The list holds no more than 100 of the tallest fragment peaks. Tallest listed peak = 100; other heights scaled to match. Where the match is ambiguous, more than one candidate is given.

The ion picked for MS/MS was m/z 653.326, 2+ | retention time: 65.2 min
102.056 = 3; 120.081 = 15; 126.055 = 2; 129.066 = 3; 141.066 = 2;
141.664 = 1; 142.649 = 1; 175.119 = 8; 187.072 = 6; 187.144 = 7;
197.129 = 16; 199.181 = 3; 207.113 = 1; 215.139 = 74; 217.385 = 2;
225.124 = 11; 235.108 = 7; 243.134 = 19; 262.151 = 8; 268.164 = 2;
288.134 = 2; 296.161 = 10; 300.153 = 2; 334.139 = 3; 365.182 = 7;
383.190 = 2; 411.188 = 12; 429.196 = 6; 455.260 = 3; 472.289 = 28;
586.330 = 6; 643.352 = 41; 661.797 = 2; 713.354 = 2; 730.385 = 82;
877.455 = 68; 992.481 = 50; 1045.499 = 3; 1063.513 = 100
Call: EIADFSGNPLSR - firm
Molecular formula: C56H88N16O20 | Monoisotopic mass: 1304.6361 Da | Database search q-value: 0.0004 | Protein match: Protein scribble homolog (SCRIB, Q14160) | Residues: 108-119 | Order not shown by the fragments: E1-I2, P9-L10
Ion assignments: y1 at 175.119, y2 at 262.151, y4 at 472.289, y5 at 586.330, y6 at 643.352, y7 at 730.385, y8 at 877.455, y9 at 992.481, y10 at 1063.513, b2 at 243.134, b4 at 429.196, y4-NH3 at 455.260, y7-NH3 at 713.354, y10-H2O at 1045.499, b2-H2O at 225.124, b3-H2O at 296.161, b4-H2O at 411.188, a1 at 102.056, a2 at 215.139, internal AD at 187.072, internal FS-CO at 207.113, internal FS at 235.108, internal IAD at 300.153, internal ADF at 334.139, imm. F at 120.081

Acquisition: Sampled organism(s): Homo sapiens. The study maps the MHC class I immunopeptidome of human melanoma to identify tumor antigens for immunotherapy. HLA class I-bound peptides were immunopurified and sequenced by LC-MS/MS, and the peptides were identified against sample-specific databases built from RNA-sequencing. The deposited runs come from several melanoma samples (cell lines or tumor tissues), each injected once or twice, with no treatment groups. Experimental condition: extract: MHC class I immunoprecipitated peptides. No protease digestion was performed before the peptides were measured. Spectrometer: orbitrap.